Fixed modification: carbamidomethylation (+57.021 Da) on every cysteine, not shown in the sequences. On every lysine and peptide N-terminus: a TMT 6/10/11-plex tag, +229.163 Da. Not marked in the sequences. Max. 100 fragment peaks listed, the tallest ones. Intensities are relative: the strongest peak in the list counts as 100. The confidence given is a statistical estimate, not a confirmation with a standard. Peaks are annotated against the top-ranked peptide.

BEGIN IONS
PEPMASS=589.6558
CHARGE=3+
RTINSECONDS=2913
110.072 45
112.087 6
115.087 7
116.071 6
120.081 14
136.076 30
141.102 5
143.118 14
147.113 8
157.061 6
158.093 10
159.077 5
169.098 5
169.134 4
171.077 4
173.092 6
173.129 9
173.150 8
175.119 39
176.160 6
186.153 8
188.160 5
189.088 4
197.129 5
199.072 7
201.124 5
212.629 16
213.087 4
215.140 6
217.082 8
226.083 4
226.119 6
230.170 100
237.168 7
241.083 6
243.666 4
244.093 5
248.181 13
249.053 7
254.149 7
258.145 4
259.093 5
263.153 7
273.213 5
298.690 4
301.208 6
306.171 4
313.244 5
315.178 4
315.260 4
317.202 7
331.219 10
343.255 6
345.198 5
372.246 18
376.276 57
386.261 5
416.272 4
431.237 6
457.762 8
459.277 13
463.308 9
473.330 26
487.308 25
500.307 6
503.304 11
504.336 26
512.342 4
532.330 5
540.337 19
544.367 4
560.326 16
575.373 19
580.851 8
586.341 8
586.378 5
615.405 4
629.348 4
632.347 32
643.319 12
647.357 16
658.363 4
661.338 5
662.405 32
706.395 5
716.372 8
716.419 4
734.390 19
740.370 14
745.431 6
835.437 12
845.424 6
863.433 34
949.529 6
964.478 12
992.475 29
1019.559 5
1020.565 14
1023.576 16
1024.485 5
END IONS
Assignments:
376.276 → y1
504.336 → y2
575.373 → y3
662.405 → y4
331.219 → b1
459.277 → b2
560.326 → b3
647.357 → b4
734.390 → b5
863.433 → b6
992.475 → b7
487.308 → y2-NH3
629.348 → b4-H2O
845.424 → b6-H2O
532.330 → a3
706.395 → a5
835.437 → a6
964.478 → a7
230.170 → intact tag
Likeliest peptide: TQTSSEELSAQK (very high, 99%)
Mods: only the fixed ones; Molecular formula: C68[13C]8H129N17[15N]2O28; Calculated mass: 1765.9464 Da; Bonds covered: 11 of 11; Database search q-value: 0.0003; Observed mass: 1765.946 Da

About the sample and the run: Sampled organism(s): Drosophila melanogaster. Sample details: extract: iPOND streptavidin pull-down of EdU-labelled nascent chromatin; multiplexed conditions: EdU pulse and thymidine chase replicates. Proteins were proteolysed with trypsin. Which fragmentation method? HCD.